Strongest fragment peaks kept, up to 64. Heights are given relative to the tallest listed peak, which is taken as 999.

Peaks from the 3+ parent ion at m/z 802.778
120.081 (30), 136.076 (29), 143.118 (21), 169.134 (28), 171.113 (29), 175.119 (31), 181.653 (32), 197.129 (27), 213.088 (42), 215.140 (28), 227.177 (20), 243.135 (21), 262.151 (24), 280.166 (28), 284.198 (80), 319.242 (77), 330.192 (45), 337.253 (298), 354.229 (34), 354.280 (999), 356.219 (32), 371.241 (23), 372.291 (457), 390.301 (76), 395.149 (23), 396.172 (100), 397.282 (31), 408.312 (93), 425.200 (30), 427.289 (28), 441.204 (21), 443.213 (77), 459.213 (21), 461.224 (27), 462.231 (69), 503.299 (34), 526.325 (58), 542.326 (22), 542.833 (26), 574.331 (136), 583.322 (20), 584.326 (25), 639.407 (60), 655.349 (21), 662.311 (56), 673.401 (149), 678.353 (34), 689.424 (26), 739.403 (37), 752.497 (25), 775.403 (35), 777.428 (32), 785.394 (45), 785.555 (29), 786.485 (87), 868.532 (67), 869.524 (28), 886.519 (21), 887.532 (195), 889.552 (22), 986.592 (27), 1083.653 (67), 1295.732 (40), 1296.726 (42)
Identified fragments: 175.119 y(1), 262.151 y(2), 503.299 y(4), 574.331 y(5), 673.401 y(6), 786.485 y(7), 887.532 y(8), 986.592 y(9), 1083.653 y(10), 542.326 y(10)²⁺, 1295.732 y(12), 171.113 b(2), 284.198 b(3), 397.282 b(4), 526.325 b(5), 639.407 b(6), 752.497 b(7), 869.524 y(8)-H2O, 143.118 a(2), 356.219 LIE internal, 1296.726 y(12) iso1
Peptide call: AVLIELLDDEPDPVTLVAQLSR
Posterior probability: 0.99
Modified residues: none

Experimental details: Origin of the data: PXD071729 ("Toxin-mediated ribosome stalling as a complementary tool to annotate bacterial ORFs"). Sample from Mycobacterium tuberculosis H37Rv. Enzyme used for proteolysis: trypsin. The instrument in this experiment was Orbitrap Eclipse.